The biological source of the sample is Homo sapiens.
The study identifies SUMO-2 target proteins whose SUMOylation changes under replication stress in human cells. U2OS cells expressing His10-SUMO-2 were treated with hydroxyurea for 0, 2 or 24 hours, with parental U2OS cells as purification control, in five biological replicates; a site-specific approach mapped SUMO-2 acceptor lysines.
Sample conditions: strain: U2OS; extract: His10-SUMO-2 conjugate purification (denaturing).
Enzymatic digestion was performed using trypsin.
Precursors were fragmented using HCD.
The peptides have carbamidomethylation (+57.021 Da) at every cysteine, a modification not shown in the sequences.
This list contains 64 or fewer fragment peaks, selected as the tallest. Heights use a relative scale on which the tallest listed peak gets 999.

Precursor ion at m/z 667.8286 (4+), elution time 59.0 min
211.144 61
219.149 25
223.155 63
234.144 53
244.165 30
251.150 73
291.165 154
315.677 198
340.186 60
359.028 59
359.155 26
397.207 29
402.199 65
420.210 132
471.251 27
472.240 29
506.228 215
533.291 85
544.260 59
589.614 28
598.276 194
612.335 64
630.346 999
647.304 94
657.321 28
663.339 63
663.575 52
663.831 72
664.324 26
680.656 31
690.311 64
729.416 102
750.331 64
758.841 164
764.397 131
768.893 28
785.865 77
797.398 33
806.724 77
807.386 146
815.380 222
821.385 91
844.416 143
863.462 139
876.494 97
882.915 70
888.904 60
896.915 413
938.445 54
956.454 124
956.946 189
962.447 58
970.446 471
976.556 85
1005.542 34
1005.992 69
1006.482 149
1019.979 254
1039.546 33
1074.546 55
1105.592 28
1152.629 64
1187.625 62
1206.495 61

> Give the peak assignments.
int PL 211.144 | a2 223.155 | y2 234.144 | b2 251.150 | y3 291.165 | y6++ 315.677 | int PLE 340.186 | int PLEG 397.207 | y4-H2O 402.199 | y4 420.210 | b13+++ 506.228 | y5 533.291 | b15+++ 598.276 | y6-H2O 612.335 | y6 630.346 | b16+++ 647.304 | prec-NH3++++ 663.575 | prec-NH3++++ 13C 663.831 | y7 729.416 | b13-NH3++ 750.331 | b13++ 758.841 | y21+++ 806.724 | b14++ 815.380 | y22+++ 844.416 | y8 876.494 | b15++ 896.915 | b16++ 970.446 | b17++ 1019.979 | y9 1039.546 | y10 1152.629

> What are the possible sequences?
HLDRGFNSCARSDLYFVPLEGSK
Estimated probability: 99%
Competing matches: none in contention